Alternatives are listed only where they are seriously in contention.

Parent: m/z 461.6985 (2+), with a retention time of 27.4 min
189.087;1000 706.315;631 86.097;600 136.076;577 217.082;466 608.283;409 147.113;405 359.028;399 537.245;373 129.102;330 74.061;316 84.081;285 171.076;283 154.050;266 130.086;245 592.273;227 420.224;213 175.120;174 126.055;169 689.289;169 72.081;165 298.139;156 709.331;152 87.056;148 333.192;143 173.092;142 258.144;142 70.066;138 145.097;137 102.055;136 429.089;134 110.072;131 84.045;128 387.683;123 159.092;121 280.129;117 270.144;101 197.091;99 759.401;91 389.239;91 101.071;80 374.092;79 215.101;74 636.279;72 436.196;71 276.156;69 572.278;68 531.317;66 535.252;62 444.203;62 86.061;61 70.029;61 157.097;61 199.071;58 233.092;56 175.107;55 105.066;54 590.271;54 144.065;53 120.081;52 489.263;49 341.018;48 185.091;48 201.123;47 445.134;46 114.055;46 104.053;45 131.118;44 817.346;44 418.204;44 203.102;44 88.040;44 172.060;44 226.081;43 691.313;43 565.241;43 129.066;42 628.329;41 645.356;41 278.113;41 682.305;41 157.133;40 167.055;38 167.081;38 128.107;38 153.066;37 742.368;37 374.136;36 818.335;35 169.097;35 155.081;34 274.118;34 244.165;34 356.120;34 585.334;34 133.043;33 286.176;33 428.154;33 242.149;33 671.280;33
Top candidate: SENGDSWK
Chance of being right: 99%
PTMs: none
Share of listed intensity explained: 38%
Bond coverage: 6 of 7
Organism: Mus musculus
Measured neutral mass: 921.382 Da
Order not fixed by the main ion series: S1-E2
Ions assigned:
| m/z | ion |
|---|---|
| 147.113 | y_1+ |
| 333.192 | y_2+ |
| 420.224 | y_3+ |
| 535.252 | y_4+ |
| 592.273 | y_5+ |
| 706.315 | y_6+ |
| 217.082 | b_2+ |
| 129.102 | y_1-H2O+ |
| 130.086 | y_1-NH3+ |
| 689.289 | y_6-NH3+ |
| 817.346 | y_7-H2O+ |
| 818.335 | y_7-NH3+ |
| 199.071 | b_2-H2O+ |
| 189.087 | a_2+ |
| 84.045 | imm E-H2O |
| 84.081 | imm K-NH3 |
| 87.056 | imm N |
| 88.040 | imm D |
| 102.055 | imm E |
| 159.092 | imm W |

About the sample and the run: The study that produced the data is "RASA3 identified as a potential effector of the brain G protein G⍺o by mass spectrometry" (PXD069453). The sample derives from Mus musculus. Sample details: material: whole brain lysate immunoprecipitate; treatment: anti-Gαo IP, GDP; dose: 100 µM nucleotide; extract: gel plug in-gel tryptic digest. Digestion protease: trypsin. Measurements were performed with Q Exactive Plus as the instrument.